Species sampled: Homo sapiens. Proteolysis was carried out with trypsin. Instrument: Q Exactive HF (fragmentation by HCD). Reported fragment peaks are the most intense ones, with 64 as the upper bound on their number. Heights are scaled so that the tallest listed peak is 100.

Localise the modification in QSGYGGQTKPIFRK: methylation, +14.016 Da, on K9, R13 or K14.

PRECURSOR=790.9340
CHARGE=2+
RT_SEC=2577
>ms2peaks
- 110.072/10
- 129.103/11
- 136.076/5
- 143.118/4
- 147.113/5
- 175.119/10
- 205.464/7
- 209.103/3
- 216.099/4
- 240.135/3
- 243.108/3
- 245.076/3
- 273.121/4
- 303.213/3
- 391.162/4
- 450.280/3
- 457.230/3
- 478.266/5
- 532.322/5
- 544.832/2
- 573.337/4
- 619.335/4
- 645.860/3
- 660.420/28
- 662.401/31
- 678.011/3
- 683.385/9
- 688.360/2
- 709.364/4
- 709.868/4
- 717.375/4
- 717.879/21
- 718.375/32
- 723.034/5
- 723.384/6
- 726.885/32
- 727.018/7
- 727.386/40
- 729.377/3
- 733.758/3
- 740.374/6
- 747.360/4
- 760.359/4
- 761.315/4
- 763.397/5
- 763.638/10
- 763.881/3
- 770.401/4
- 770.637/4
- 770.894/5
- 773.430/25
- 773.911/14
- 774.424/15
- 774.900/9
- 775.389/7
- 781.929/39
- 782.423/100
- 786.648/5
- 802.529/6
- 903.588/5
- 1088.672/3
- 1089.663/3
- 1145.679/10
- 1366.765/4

Assigned site K9: QSGYGGQTK(me)PIFRK. Ion evidence (y2 at 303.213, y3 at 450.280 and y5 at 660.420) fits K9, not R13. Take y1 at 147.113, y5 at 660.420 and b13^2+ at 717.879: this evidence fits K9 and not K14.

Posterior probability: 90%
Annotated peaks: 782.423 -> p-NH3^2+, 781.929 -> p-H2O^2+, 718.375 -> b13^2+ isotope, 660.420 -> y5, 717.879 -> b13^2+, 129.103 -> y1-H2O, 1145.679 -> y10, 683.385 -> y12^2+, 802.529 -> y6, 136.076 -> immonium Y, 147.113 -> y1, 903.588 -> y7, 573.337 -> y10^2+, 216.099 -> b2, 709.868 -> b13-NH3^2+ isotope, 709.364 -> b13-NH3^2+, 761.315 -> b8-H2O, 273.121 -> b3, 450.280 -> y3, 243.108 -> int(GGQ), 303.213 -> y2, 645.860 -> y11-H2O^2+, 544.832 -> y9^2+